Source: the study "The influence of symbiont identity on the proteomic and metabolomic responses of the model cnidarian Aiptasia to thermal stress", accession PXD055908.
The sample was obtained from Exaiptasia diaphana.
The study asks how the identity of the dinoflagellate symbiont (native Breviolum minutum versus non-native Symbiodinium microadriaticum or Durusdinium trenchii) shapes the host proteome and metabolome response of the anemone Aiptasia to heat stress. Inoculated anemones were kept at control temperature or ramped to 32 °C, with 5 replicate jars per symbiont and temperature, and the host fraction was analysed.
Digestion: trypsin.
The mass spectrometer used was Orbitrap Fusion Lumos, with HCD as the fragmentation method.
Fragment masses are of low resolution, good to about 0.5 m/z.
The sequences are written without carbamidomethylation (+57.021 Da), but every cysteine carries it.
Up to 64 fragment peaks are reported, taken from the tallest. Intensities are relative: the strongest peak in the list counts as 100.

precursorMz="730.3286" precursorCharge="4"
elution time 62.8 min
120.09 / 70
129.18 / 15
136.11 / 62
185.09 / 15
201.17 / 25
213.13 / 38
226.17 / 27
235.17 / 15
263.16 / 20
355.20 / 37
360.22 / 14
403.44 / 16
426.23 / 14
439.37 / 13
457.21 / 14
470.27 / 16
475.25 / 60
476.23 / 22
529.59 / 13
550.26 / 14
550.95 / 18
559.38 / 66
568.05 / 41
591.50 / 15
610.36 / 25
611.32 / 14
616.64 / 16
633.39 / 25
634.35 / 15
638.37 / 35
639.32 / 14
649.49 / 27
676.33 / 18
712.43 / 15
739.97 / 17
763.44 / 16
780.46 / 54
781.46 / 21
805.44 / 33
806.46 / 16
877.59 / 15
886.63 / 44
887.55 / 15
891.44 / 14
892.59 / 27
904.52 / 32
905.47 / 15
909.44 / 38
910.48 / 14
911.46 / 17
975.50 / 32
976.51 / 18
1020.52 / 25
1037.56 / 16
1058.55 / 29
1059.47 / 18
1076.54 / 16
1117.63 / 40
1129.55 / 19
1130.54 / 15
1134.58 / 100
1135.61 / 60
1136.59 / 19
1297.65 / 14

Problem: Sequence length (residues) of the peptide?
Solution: Residue count: 24.

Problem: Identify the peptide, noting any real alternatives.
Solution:
1. FDYIHEVATAPDFDYPQEFYDHAK: confident, 99%

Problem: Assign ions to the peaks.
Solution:
  355.20 y3 +HAK
  470.27 y4 +D
  633.39 y5 +Y
  780.46 y6 +F
  909.44 y7 +E
  1037.56 y8 +Q
  1134.58 y9 +P
  568.05 y9++
  1297.65 y10 +Y
  649.49 y10++
  559.38 y13+++ +DFD
  886.63 y14++ +P
  591.50 y14+++
  263.16 b2 +FD
  426.23 b3 +Y
  676.33 b5 +IH
  805.44 b6 +E
  403.44 b6++
  904.52 b7 +V
  975.50 b8 +A
  1076.54 b9 +T
  129.18 y1-H2O
  201.17 y2-NH3
  763.44 y6-NH3
  891.44 y7-H2O
  1020.52 y8-NH3
  877.59 y14-H2O++
  1058.55 b9-H2O
  1129.55 b10-H2O
  235.17 a2
  120.09 immonium F
  136.11 immonium Y
  781.46 y6 isotope
  806.46 b6 isotope
  905.47 b7 isotope
  910.48 y7 isotope
  976.51 b8 isotope
  1059.47 b9-H2O isotope
  1130.54 b10-H2O isotope
  1135.61 y9 isotope

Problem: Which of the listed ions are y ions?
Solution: y3, y4, y5, y6, y7, y8, y9, y10, y13 and y14.

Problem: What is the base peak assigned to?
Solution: m/z 1134.58 corresponds to y9, i.e. the last 9 residues (PQEFYDHAK), charge 1+.